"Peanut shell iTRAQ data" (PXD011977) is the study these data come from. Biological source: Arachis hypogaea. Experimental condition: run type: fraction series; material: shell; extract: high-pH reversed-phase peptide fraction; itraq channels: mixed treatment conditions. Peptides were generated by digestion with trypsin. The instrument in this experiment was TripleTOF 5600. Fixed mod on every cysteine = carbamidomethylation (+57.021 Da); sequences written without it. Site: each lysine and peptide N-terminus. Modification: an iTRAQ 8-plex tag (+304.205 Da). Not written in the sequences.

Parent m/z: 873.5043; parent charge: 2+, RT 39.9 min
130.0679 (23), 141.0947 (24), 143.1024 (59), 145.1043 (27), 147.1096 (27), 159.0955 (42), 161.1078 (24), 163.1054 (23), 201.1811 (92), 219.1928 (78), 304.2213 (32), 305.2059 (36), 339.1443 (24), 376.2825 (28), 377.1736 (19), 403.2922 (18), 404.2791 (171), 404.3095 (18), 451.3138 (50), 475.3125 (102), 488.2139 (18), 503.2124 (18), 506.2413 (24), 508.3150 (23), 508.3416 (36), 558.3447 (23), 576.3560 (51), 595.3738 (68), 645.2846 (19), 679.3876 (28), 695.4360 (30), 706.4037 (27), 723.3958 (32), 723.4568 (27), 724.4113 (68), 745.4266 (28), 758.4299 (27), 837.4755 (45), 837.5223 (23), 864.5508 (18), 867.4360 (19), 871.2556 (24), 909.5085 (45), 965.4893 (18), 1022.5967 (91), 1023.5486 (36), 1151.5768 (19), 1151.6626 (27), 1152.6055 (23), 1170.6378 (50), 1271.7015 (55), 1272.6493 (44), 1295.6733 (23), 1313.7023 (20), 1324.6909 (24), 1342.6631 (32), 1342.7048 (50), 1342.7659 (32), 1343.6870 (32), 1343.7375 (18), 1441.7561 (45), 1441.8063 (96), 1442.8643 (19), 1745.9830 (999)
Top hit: VATFWIESGK
Match confidence: confident, 99%
PTMs: only the fixed ones; Molecular formula: C68[13C]14H128N18[15N]2O21; Calculated mass: 1744.9973 Da; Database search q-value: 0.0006; Order not fixed by the main ion series: F4-W5
Annotated peaks:
b1: 404.2791
b2: 475.3125
b6: 1022.5967
y3: 595.3738
y4: 724.4113
y8: 1271.7015
b3: 576.3560
y1: 451.3138
y9: 1342.7048
y7: 1170.6378
b5: 909.5085
y2: 508.3416
a1: 376.2825
y4-H2O: 706.4037
b7: 1151.6626
y9-H2O: 1324.6909
b9: 1295.6733
b3-H2O: 558.3447